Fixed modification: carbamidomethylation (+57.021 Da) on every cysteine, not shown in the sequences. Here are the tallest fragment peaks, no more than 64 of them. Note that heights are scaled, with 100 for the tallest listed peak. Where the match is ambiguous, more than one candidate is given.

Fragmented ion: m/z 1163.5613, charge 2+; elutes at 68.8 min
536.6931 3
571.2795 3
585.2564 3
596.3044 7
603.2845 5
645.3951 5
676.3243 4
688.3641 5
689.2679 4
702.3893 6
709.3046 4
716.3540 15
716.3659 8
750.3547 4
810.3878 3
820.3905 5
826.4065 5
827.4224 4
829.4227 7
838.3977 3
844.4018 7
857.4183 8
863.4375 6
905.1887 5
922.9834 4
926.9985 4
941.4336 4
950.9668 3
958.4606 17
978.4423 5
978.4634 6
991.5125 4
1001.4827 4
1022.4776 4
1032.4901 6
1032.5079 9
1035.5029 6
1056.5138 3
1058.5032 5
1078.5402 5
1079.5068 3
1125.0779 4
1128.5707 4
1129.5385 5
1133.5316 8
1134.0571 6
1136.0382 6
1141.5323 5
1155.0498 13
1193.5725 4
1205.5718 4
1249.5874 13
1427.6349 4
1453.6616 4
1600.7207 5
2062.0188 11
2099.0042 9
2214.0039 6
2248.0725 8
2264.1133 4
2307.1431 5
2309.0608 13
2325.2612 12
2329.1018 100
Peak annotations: y5 596.30, y11 1249.59, y18 2+ 1058.50, b5 603.28, b6 +L 716.37, b7 +F 863.44, b8 +D 978.46, b11 +VGA 1205.57, y7-H2O 826.41, b5-H2O 585.26, precursor-NH3 2+ 1155.05
Peptide: LPDYNLFDVGANYTFTFSNK [probable]
Monoisotopic mass: 2325.0954 Da
Precursor error: +5.5 ppm
Intensity explained: 16%
Backbone bonds with an ion: 8 of 19
Measured neutral mass: 2325.108 Da
Residues whose order the peaks leave open: L1-P2, D3-N5, G10-A11, N12-F15, T16-K20

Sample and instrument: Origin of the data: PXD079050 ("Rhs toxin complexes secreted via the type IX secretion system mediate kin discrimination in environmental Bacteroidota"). This one is from Chryseobacterium nematophagum. The sample: material: culture supernatant (secreted proteins); genotype: wild type; time: overnight culture; extract: TCA precipitation. Proteins were digested with trypsin. The instrument was timsTOF HT.